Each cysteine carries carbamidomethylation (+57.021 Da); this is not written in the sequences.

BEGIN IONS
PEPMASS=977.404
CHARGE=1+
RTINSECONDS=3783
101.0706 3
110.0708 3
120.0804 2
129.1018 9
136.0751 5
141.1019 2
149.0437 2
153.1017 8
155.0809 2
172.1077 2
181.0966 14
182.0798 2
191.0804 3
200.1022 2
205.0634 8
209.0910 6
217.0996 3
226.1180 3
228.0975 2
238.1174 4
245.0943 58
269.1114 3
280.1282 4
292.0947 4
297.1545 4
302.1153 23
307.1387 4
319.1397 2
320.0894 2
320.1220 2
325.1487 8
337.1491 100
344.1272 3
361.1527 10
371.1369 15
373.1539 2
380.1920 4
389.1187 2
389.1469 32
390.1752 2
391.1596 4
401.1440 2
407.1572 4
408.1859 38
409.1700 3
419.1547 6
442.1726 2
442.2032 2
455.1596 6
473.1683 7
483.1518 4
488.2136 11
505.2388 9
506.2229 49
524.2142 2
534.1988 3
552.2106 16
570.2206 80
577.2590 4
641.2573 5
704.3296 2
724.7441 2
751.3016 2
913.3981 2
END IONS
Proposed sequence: [Gln->pyro-Glu]-QPQAPM[Oxidation]GSY [confident]
Chemical formula: C42H60N10O15S
Theoretical neutral mass: 976.3960 Da
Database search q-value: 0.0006
Source protein: Nuclear receptor coactivator 5 (NCOA5, Q9HCD5)
Residues whose order the peaks leave open: Q1-P2, M6-G7
Assigned peaks:
101.0706 → immonium Q
136.0751 → immonium Y
172.1077 → QA-CO internal
181.0966 → a2
182.0798 → y1
200.1022 → QA internal
205.0634 → M[Oxidation]G internal
209.0910 → b2
217.0996 → PM[Oxidation]-CO internal
226.1180 → PQ internal
245.0943 → PM[Oxidation] internal
269.1114 → y2
292.0947 → M[Oxidation]GS internal
297.1545 → PQA internal
302.1153 → PM[Oxidation]G internal
337.1491 → b3
373.1539 → APM[Oxidation]G internal
380.1920 → a4
389.1469 → PM[Oxidation]GS internal
390.1752 → b4-H2O
391.1596 → b4-NH3
408.1859 → b4
409.1700 → y4-CH4SO
455.1596 → y4-H2O
473.1683 → y4
488.2136 → b5-NH3
505.2388 → b5
506.2229 → y5-CH4SO
552.2106 → y5-H2O
570.2206 → y5
577.2590 → y6-CH4SO
641.2573 → y6
751.3016 → y7-H2O
913.3981 → precursor-CH4SO

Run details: Experimental condition: organism: Homo sapiens infected with Mycobacterium bovis BCG; strain: THP-1; material: macrophage-like cells (PMA-differentiated); treatment: infection with BCG-GFP; extract: HLA class I-bound peptides (W6/32 immunoprecipitation); fraction: pooled even HPLC fractions. No protease was used to prepare these peptides. Spectra were acquired on Orbitrap Fusion Lumos.